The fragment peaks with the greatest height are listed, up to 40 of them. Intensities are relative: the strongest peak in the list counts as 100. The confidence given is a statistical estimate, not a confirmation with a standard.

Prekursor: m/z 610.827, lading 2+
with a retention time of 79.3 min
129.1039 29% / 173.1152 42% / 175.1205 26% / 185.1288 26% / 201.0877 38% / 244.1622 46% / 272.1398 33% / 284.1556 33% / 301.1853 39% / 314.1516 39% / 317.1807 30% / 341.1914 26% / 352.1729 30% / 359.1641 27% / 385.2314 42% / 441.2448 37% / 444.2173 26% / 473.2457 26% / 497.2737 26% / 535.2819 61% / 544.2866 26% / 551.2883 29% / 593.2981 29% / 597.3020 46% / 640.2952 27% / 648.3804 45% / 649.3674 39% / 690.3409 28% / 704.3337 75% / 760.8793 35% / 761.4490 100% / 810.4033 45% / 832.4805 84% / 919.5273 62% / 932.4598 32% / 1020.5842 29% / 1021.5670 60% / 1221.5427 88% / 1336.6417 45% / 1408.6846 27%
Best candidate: AETSAILYAGPK
Confidence: 0.99
Elemental formula: C55H89N13O18
Share of listed intensity explained: 33%
Backbone bonds with an ion: 8 of 11
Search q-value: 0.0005
Residues whose order the peaks leave open: A1-E2, Y8-A9, P11-K12
Labelled peaks:
201.0877,b2
244.1622,y2
284.1556,y3-NH3
301.1853,y3
535.2819,y5
648.3804,y6
761.4490,y7
832.4805,y8
919.5273,y9
1020.5842,y10

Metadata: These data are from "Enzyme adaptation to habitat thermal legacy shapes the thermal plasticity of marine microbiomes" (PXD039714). Native proteomes of marine sediment microbial communities from sites along a latitudinal temperature gradient were analysed by shotgun proteomics. The study asks whether enzyme thermal adaptation to habitat temperature (mean annual temperature and variability) explains microbiome thermal plasticity. Sample conditions: organism: marine sediment microbial community; material: marine sediment proteome. The protease here was trypsin. Instrument of acquisition: TripleTOF 5600.